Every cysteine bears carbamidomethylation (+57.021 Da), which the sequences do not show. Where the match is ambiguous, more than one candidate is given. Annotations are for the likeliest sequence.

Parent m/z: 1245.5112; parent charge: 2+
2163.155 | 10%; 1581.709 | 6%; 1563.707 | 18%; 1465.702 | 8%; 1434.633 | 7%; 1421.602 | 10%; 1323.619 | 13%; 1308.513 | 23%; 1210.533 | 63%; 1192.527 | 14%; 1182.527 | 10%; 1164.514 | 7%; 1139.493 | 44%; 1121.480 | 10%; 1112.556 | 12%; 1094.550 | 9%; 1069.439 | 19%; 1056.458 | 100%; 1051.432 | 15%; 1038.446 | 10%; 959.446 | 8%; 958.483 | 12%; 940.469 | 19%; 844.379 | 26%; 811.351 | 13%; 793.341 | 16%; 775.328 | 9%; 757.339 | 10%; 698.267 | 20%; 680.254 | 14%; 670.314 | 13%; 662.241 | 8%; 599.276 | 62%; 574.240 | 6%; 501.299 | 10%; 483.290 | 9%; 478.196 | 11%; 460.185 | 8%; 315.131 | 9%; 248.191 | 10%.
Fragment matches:
* 248.191 = y2
* 599.276 = y5
* 670.314 = y6
* 844.379 = y8
* 1056.458 = y10
* 1308.513 = y12
* 1421.602 = y13
* 698.267 = b7
* 811.351 = b8
* 1069.439 = b10
* 1182.527 = b11
* 501.299 = y5-98
* 958.483 = y10-98
* 1038.446 = y10-18
* 1139.493 = y11-98
* 1210.533 = y12-98
* 1323.619 = y13-98
* 1581.709 = y15-98
* 315.131 = b4-18
* 478.196 = b5-18
* 680.254 = b7-18
* 793.341 = b8-18
* 1051.432 = b10-18
* 1164.514 = b11-18
Top hit: SASSYSDIEEIAT[Phospho]PDSSAPSS[Phospho]PK[Label:2H(4)], fairly high, 85%; SASSYSDIEEIAT[Phospho]PDSSAPS[Phospho]SPK[Label:2H(4)], very low, 15%
Mods: phosphorylation on T13, phosphorylation on S21 and a SILAC label on K23
Precursor mass error: +0.2 ppm
Share of listed intensity explained: 77%
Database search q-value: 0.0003
Protein's organism: Homo sapiens

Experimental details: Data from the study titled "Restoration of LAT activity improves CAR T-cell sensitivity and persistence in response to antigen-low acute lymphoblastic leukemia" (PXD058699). The origin of the sample is Homo sapiens. Digest: trypsin. Instrument used: Q Exactive HF-X. Charge deconvolution was applied to those fragments whose charge was readable.